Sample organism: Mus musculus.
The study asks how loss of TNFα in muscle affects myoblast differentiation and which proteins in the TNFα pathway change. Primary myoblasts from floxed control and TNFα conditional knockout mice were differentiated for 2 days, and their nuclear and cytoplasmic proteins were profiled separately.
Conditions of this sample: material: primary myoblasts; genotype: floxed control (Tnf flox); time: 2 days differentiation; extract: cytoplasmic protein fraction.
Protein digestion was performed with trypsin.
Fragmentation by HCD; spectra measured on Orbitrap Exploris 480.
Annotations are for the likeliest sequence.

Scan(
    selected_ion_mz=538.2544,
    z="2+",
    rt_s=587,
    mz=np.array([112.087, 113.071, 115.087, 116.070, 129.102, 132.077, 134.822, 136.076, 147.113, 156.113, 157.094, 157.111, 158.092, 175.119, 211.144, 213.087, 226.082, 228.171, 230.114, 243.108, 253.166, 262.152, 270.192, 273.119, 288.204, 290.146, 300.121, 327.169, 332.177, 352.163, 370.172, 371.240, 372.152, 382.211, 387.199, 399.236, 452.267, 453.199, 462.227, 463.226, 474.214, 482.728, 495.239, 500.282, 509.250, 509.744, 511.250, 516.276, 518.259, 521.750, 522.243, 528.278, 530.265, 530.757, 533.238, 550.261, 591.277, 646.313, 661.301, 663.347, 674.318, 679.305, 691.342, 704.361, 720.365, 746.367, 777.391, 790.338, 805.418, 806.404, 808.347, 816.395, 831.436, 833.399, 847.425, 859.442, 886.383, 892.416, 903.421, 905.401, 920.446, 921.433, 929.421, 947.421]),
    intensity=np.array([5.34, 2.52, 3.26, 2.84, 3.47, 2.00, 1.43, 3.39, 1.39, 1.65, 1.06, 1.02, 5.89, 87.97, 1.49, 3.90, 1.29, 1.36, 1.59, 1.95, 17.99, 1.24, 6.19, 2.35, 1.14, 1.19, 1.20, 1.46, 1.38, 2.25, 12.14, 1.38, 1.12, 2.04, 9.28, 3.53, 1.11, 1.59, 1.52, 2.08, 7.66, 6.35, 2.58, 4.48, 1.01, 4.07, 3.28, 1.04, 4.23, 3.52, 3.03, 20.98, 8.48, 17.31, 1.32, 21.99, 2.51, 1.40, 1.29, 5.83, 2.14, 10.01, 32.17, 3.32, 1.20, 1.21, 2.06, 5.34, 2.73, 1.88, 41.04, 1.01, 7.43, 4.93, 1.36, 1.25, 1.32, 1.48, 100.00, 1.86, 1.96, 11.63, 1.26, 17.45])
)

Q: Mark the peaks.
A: 175.119 y1 | 262.152 y2 | 462.227 y4 | 591.277 y5 | 704.361 y6 | 833.399 y7 | 243.108 b2 | 372.152 b3 | 158.092 y1-NH3 | 226.082 b2-NH3 | 112.087 Imm-R-NH3

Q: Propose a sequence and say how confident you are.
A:
#1 NQELEAESR (prob. 98%)

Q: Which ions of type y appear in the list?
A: y1, y2, y4, y5, y6 and y7.

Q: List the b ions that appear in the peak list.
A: b2 and b3.

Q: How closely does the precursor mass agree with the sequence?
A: The m/z should be 538.2544 in theory, so the error is +0.1 ppm.